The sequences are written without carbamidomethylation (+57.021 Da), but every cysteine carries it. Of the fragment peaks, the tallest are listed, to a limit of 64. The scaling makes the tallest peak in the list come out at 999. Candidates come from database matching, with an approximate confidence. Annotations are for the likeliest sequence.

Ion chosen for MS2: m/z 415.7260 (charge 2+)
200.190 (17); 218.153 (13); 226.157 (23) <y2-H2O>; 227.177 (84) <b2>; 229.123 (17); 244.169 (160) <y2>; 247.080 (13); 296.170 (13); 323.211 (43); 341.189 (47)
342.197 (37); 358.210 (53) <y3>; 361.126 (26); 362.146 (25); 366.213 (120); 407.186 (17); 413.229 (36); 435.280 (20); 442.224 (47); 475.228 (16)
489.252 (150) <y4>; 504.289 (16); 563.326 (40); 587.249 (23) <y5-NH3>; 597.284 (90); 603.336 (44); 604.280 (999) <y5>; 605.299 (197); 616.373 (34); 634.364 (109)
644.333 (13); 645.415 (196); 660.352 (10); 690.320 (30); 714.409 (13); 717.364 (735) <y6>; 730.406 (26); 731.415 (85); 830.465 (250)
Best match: ILDMNPK
Match confidence: very strong
Calculated monoisotopic mass: 829.4368 Da
Explained intensity: 57%
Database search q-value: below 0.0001
Observed mass: 829.437 Da
Order not shown by the fragments: P6-K7

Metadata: Taxon: Oncorhynchus mykiss. Sample details: material: posterior intestinal mucosa; treatment: mock exposure (sterile tryptic soya broth); time: 3 days post exposure; extract: FASP tryptic digest. The protease here was trypsin. MS used: TripleTOF 5600.